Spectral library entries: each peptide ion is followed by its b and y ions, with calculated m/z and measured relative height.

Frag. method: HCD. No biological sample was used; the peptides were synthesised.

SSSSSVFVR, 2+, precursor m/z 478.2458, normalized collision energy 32
• m/z: 175.071 | I: 36 b2
• m/z: 175.119 | I: 19 y1
• m/z: 260.666 | I: 1 y4^2
• m/z: 262.103 | I: 2 b3
• m/z: 274.187 | I: 7 y2
• m/z: 349.135 | I: 1 b4
• m/z: 421.256 | I: 46 y3
• m/z: 520.324 | I: 30 y4
• m/z: 607.356 | I: 57 y5
• m/z: 694.388 | I: 61 y6
• m/z: 781.420 | I: 100 y7
• m/z: 868.452 | I: 9 y8

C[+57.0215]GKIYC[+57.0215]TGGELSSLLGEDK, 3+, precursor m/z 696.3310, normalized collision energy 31
• m/z: 147.113 | I: 12 y1
• m/z: 218.059 | I: 2 b2
• m/z: 262.140 | I: 23 y2
• m/z: 346.154 | I: 9 b3
• m/z: 391.182 | I: 7 y3
• m/z: 391.670 | I: 5 b6^2
• m/z: 442.194 | I: 2 b7^2
• m/z: 448.204 | I: 68 y4
• m/z: 459.238 | I: 14 b4
• m/z: 470.704 | I: 2 b8^2
• m/z: 499.215 | I: 9 b9^2
• m/z: 561.288 | I: 44 y5
• m/z: 563.736 | I: 23 b10^2
• m/z: 620.278 | I: 4 b11^2
• m/z: 622.302 | I: 20 b5
• m/z: 653.330 | I: 2 y13^2
• m/z: 674.372 | I: 20 y6
• m/z: 761.404 | I: 42 y7
• m/z: 782.332 | I: 12 b6
• m/z: 848.436 | I: 100 y8
• m/z: 883.380 | I: 8 b7
• m/z: 940.402 | I: 5 b8
• m/z: 961.520 | I: 37 y9
• m/z: 997.423 | I: 13 b9
• m/z: 1090.563 | I: 6 y10
• m/z: 1126.466 | I: 24 b10
• m/z: 1147.584 | I: 12 y11
• m/z: 1204.606 | I: 11 y12
• m/z: 1305.653 | I: 4 y13

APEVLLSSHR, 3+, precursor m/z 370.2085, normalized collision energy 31
• m/z: 156.593 | I: 6 y2^2
• m/z: 169.097 | I: 9 b2
• m/z: 175.119 | I: 28 y1
• m/z: 200.109 | I: 8 y3^2
• m/z: 243.625 | I: 8 y4^2
• m/z: 298.140 | I: 10 b3
• m/z: 300.167 | I: 5 y5^2
• m/z: 312.178 | I: 15 y2
• m/z: 356.709 | I: 4 y6^2
• m/z: 397.208 | I: 8 b4
• m/z: 399.210 | I: 35 y3
• m/z: 406.243 | I: 2 y7^2
• m/z: 470.764 | I: 1 y8^2
• m/z: 486.242 | I: 100 y4
• m/z: 510.292 | I: 4 b5
• m/z: 519.291 | I: 1 y9^2
• m/z: 599.326 | I: 45 y5
• m/z: 623.376 | I: 1 b6
• m/z: 712.410 | I: 29 y6
• m/z: 811.478 | I: 9 y7
• m/z: 940.521 | I: 5 y8

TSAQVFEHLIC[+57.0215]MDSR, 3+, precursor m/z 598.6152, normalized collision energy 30
• m/z: 175.119 | I: 7 y1
• m/z: 189.087 | I: 44 b2
• m/z: 260.124 | I: 3 b3
• m/z: 262.151 | I: 76 y2
• m/z: 377.178 | I: 6 y3
• m/z: 388.183 | I: 10 b4
• m/z: 450.714 | I: 6 b8^2
• m/z: 487.251 | I: 3 b5
• m/z: 508.218 | I: 7 y4
• m/z: 516.242 | I: 33 y8^2
• m/z: 580.763 | I: 13 y9^2
• m/z: 654.297 | I: 56 y10^2
• m/z: 668.249 | I: 54 y5
• m/z: 703.831 | I: 71 y11^2
• m/z: 767.861 | I: 30 y12^2
• m/z: 781.333 | I: 57 y6
• m/z: 803.379 | I: 100 y13^2
• m/z: 846.895 | I: 35 y14^2
• m/z: 894.417 | I: 36 y7
• m/z: 900.421 | I: 5 b8
• m/z: 1013.505 | I: 2 b9
• m/z: 1031.476 | I: 24 y8
• m/z: 1160.519 | I: 10 y9
• m/z: 1307.587 | I: 12 y10
• m/z: 1406.656 | I: 3 y11

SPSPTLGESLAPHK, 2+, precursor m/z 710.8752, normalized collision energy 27
• m/z: 147.113 | I: 7 y1
• m/z: 185.092 | I: 28 b2
• m/z: 272.124 | I: 20 b3
• m/z: 284.172 | I: 6 y2
• m/z: 369.177 | I: 2 b4
• m/z: 381.224 | I: 51 y3
• m/z: 452.262 | I: 11 y4
• m/z: 470.225 | I: 6 b5
• m/z: 476.267 | I: 3 y9^2
• m/z: 526.790 | I: 2 y10^2
• m/z: 575.317 | I: 100 y11^2
• m/z: 583.309 | I: 11 b6
• m/z: 618.833 | I: 45 y12^2
• m/z: 637.822 | I: 4 b13^2
• m/z: 652.378 | I: 14 y6
• m/z: 667.359 | I: 16 y13^2
• m/z: 769.373 | I: 7 b8
• m/z: 781.420 | I: 8 y7
• m/z: 838.442 | I: 57 y8
• m/z: 951.526 | I: 20 y9
• m/z: 969.489 | I: 4 b10
• m/z: 1040.526 | I: 14 b11
• m/z: 1052.573 | I: 13 y10
• m/z: 1149.626 | I: 52 y11
• m/z: 1236.658 | I: 29 y12
• m/z: 1274.638 | I: 3 b13

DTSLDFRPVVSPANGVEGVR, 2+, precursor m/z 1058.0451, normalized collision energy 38
• m/z: 175.119 | I: 24 y1
• m/z: 331.209 | I: 20 y3
• m/z: 532.225 | I: 4 b5
• m/z: 718.902 | I: 3 y14^2
• m/z: 792.436 | I: 100 y15^2
• m/z: 835.394 | I: 11 b7
• m/z: 849.950 | I: 3 y16^2
• m/z: 898.474 | I: 12 y9
• m/z: 985.506 | I: 17 y10
• m/z: 1000.532 | I: 28 y19^2
• m/z: 1084.575 | I: 10 y11
• m/z: 1130.584 | I: 3 b10
• m/z: 1217.616 | I: 3 b11
• m/z: 1280.696 | I: 42 y13

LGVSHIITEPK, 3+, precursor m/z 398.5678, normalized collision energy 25
• m/z: 147.113 | I: 3 y1
• m/z: 171.113 | I: 6 b2
• m/z: 187.108 | I: 1 y3^2
• m/z: 237.632 | I: 1 y4^2
• m/z: 244.166 | I: 41 y2
• m/z: 247.640 | I: 1 b5^2
• m/z: 270.181 | I: 1 b3
• m/z: 294.174 | I: 1 y5^2
• m/z: 304.182 | I: 1 b6^2
• m/z: 350.716 | I: 1 y6^2
• m/z: 357.213 | I: 1 b4
• m/z: 360.724 | I: 1 b7^2
• m/z: 373.208 | I: 1 y3
• m/z: 411.248 | I: 1 b8^2
• m/z: 419.245 | I: 13 y7^2
• m/z: 462.761 | I: 24 y8^2
• m/z: 474.256 | I: 6 y4
• m/z: 475.769 | I: 1 b9^2
• m/z: 494.272 | I: 10 b5
• m/z: 512.295 | I: 14 y9^2
• m/z: 524.295 | I: 1 b10^2
• m/z: 540.806 | I: 100 y10^2
• m/z: 587.340 | I: 11 y5
• m/z: 607.356 | I: 4 b6
• m/z: 700.424 | I: 7 y6
• m/z: 720.440 | I: 1 b7
• m/z: 821.488 | I: 1 b8
• m/z: 924.515 | I: 3 y8
• m/z: 950.531 | I: 1 b9

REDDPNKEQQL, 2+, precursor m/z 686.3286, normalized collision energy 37
• m/z: 132.102 | I: 2 y1
• m/z: 260.160 | I: 3 y2
• m/z: 286.151 | I: 2 b2
• m/z: 388.219 | I: 1 y3
• m/z: 401.178 | I: 16 b3
• m/z: 428.201 | I: 1 b7^2
• m/z: 492.723 | I: 8 b8^2
• m/z: 516.205 | I: 100 b4
• m/z: 556.752 | I: 7 b9^2
• m/z: 613.258 | I: 4 b5
• m/z: 620.781 | I: 2 b10^2
• m/z: 645.357 | I: 1 y5
• m/z: 727.301 | I: 27 b6
• m/z: 855.396 | I: 11 b7
• m/z: 856.452 | I: 6 y7
• m/z: 971.479 | I: 1 y8
• m/z: 984.438 | I: 10 b8
• m/z: 1112.497 | I: 4 b9

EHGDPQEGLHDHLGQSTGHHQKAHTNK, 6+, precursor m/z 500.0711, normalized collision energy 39
• m/z: 147.113 | I: 17 y1
• m/z: 167.092 | I: 11 y4^3
• m/z: 220.082 | I: 4 b4^2
• m/z: 250.135 | I: 2 y4^2
• m/z: 261.156 | I: 31 y2
• m/z: 267.109 | I: 58 b2
• m/z: 268.609 | I: 5 b5^2
• m/z: 285.653 | I: 2 y5^2
• m/z: 321.842 | I: 6 y8^3
• m/z: 324.130 | I: 16 b3
• m/z: 332.638 | I: 3 b6^2
• m/z: 362.203 | I: 28 y3
• m/z: 367.528 | I: 1 y9^3
• m/z: 413.730 | I: 2 y7^2
• m/z: 439.157 | I: 100 b4
• m/z: 449.229 | I: 3 y12^3
• m/z: 482.260 | I: 21 y8^2
• m/z: 499.262 | I: 19 y4
• m/z: 508.227 | I: 2 b14^3
• m/z: 536.210 | I: 16 b5
• m/z: 550.789 | I: 6 y9^2
• m/z: 570.299 | I: 19 y5
• m/z: 579.300 | I: 10 y10^2
• m/z: 629.824 | I: 6 y11^2
• m/z: 664.269 | I: 11 b6
• m/z: 673.340 | I: 20 y12^2
• m/z: 678.332 | I: 5 y18^3
• m/z: 698.394 | I: 13 y6
• m/z: 765.880 | I: 13 y14^2
• m/z: 822.422 | I: 3 y15^2
• m/z: 826.453 | I: 8 y7
• m/z: 890.951 | I: 3 y16^2
• m/z: 963.512 | I: 9 y8
• m/z: 1157.592 | I: 2 y10

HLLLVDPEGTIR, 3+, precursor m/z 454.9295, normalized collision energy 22
• m/z: 175.119 | I: 10 y1
• m/z: 251.150 | I: 9 b2
• m/z: 288.203 | I: 1 y2
• m/z: 288.697 | I: 3 b5^2
• m/z: 336.687 | I: 100 y6^2
• m/z: 346.211 | I: 3 b6^2
• m/z: 364.234 | I: 7 b3
• m/z: 389.251 | I: 2 y3
• m/z: 394.201 | I: 13 y7^2
• m/z: 394.737 | I: 3 b7^2
• m/z: 446.272 | I: 34 y4
• m/z: 477.318 | I: 36 b4
• m/z: 487.769 | I: 1 b9^2
• m/z: 575.315 | I: 14 y5
• m/z: 576.387 | I: 21 b5
• m/z: 672.367 | I: 35 y6
• m/z: 691.414 | I: 54 b6
• m/z: 787.394 | I: 5 y7

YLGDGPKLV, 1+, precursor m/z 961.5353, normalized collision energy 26
• m/z: 456.318 | I: 15 y4
• m/z: 513.340 | I: 74 y5
• m/z: 628.366 | I: 8 y6
• m/z: 685.388 | I: 43 y7
• m/z: 731.372 | I: 45 b7
• m/z: 844.456 | I: 100 b8

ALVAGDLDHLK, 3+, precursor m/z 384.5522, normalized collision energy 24
• m/z: 147.113 | I: 16 y1
• m/z: 185.128 | I: 65 b2
• m/z: 260.197 | I: 8 y2
• m/z: 284.197 | I: 6 b3
• m/z: 313.187 | I: 7 y5^2
• m/z: 370.701 | I: 10 y6^2
• m/z: 397.256 | I: 16 y3
• m/z: 399.211 | I: 47 y7^2
• m/z: 434.730 | I: 100 y8^2
• m/z: 484.264 | I: 58 y9^2
• m/z: 512.283 | I: 21 y4
• m/z: 625.367 | I: 20 y5
• m/z: 740.394 | I: 19 y6
• m/z: 797.415 | I: 98 y7
• m/z: 868.452 | I: 74 y8

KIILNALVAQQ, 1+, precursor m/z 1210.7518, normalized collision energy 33
• m/z: 147.076 | I: 9 y1
• m/z: 242.186 | I: 6 b2
• m/z: 275.135 | I: 9 y2
• m/z: 346.172 | I: 10 y3
• m/z: 355.270 | I: 23 b3
• m/z: 445.241 | I: 5 y4
• m/z: 468.354 | I: 27 b4
• m/z: 558.325 | I: 3 y5
• m/z: 582.397 | I: 12 b5
• m/z: 653.434 | I: 64 b6
• m/z: 766.519 | I: 85 b7
• m/z: 865.587 | I: 100 b8
• m/z: 936.624 | I: 49 b9
• m/z: 1064.683 | I: 23 b10